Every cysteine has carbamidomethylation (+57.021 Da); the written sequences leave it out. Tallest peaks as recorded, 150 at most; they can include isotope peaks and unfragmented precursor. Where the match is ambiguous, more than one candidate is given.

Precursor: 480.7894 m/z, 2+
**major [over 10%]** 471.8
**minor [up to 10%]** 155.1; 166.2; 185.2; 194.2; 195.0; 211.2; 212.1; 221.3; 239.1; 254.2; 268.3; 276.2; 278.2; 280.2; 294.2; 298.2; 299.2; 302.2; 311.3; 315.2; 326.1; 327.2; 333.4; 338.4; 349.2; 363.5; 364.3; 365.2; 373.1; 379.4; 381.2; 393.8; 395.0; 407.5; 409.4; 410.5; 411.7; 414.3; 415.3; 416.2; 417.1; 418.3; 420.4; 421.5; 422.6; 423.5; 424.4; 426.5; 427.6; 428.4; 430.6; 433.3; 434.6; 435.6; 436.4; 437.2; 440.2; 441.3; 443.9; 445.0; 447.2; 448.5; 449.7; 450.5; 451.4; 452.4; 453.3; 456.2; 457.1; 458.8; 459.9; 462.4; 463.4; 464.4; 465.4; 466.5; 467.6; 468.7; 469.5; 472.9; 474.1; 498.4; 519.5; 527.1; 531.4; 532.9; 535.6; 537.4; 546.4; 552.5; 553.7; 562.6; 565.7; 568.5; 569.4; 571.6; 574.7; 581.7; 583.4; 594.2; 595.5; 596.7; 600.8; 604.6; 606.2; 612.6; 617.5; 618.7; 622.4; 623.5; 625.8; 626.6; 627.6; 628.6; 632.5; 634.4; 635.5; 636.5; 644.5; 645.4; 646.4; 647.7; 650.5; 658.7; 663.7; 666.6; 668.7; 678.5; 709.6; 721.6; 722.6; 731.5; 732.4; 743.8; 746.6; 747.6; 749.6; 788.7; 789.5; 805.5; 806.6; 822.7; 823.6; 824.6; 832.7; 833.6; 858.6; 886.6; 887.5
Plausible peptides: {"HTVAQIVGK[+8.0142]": 0.99}
Mods: a heavy SILAC label on K9; Intensity explained: 55%; Cleavages seen: 4 of 8; Neutral mass: 959.564 Da
Assignments:
b2 239.1
parent-H2O++ 471.8
y6 623.5
y7 722.6
b7 749.6
y8 823.6
y8 isotope 824.6

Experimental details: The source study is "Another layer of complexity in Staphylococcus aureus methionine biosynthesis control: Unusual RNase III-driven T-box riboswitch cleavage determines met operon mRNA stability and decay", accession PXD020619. In terms of species, the sample is from Staphylococcus aureus subsp. aureus str. Newman. Digestion: trypsin. How were the ions fragmented? By CID. Fragments were measured at unit resolution, so match them within 0.5 m/z.